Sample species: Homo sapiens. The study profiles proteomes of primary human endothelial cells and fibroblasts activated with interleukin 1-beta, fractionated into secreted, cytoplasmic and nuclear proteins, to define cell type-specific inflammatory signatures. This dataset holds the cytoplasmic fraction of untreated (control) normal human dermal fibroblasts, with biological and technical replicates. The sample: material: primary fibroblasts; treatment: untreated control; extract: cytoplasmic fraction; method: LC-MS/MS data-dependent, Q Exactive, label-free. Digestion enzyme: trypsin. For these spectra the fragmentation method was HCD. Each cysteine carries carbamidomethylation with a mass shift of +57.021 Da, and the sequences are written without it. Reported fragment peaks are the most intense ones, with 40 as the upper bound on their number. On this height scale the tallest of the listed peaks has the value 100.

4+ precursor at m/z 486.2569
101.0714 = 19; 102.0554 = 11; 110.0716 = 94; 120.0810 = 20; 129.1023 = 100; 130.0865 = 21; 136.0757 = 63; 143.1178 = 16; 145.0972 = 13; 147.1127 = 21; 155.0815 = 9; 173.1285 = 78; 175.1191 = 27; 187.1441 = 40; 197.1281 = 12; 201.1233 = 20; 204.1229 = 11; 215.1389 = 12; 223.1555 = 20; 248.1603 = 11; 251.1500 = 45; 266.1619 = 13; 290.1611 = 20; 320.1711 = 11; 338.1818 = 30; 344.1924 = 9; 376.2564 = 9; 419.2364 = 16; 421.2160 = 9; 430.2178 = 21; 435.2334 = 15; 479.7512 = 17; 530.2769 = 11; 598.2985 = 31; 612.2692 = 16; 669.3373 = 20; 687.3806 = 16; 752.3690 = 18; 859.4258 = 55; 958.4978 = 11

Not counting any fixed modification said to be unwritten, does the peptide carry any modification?
No.

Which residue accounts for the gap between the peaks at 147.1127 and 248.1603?
Taking the difference yields 101.0476, in agreement with threonine (T), residue mass 101.0477.

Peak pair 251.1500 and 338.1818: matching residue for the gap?
gap=87.0318; residue=serine (S); residue mass=87.0320

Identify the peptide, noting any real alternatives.
1. HLSPYATLTVGDSSHKTK, probability 99%

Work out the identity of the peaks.
129.1023 is y1-H2O+ | 110.0716 is imm H | 173.1285 is LS-CO internal | 136.0757 is imm Y | 859.4258 is y8+ | 251.1500 is b2+ | 187.1441 is TL-CO internal | 598.2985 is b5+ | 338.1818 is b3+ | 130.0865 is y1-NH3+ | 430.2178 is y8++ | 147.1127 is y1+ | 223.1555 is a2+ | 669.3373 is b6+ | 201.1233 is LS internal | 752.3690 is b7-H2O+ | 479.7512 is y9++ | 687.3806 is y6+ | 435.2334 is b4+ | 266.1619 is HK internal | 197.1281 is TL-H2O internal | 215.1389 is TL internal | 248.1603 is y2+ | 320.1711 is y9+++ | 958.4978 is y9+ | 530.2769 is y10++ | 344.1924 is y6++ | 376.2564 is y3+ | 421.2160 is y8-H2O++